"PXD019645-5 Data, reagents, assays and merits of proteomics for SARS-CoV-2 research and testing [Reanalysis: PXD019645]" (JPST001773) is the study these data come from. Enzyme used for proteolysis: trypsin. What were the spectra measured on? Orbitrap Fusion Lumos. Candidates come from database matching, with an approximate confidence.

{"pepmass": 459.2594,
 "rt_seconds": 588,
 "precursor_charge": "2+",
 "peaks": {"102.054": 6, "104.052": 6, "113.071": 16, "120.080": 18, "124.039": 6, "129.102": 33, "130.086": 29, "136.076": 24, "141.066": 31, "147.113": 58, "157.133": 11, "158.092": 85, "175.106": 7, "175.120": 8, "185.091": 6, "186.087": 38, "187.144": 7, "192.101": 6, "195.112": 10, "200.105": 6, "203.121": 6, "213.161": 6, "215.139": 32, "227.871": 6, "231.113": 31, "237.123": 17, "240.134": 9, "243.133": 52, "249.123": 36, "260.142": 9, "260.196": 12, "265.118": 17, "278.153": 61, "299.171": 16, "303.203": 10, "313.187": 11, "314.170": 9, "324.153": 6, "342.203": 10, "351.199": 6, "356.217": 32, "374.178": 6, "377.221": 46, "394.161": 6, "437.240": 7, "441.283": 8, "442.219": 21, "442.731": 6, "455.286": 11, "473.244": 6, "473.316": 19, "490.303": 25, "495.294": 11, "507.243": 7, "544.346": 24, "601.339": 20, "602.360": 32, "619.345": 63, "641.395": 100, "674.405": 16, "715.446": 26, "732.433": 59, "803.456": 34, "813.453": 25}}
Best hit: NALEIVMK
ID confidence: 0.99
Modified residues: none
Mass error: -1.0 ppm
Intensity explained: 45%
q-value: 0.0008
Annotation: y1 at 147.113 | y2 at 278.153 | y3 at 377.221 | y4 at 490.303 | y5 at 619.345 | y6 at 732.433 | b2 at 186.087 | b3 at 299.171 | y1-H2O at 129.102 | y1-NH3 at 130.086 | y2-H2O at 260.142 | y5-H2O at 601.339 | a2 at 158.092 | internal-ALE at 314.170 | internal-EIV at 342.203 | internal-LEI at 356.217 | internal-LEIV at 455.286 | internal-EIVM at 473.244 | imm(E) at 102.054 | imm(M) at 104.052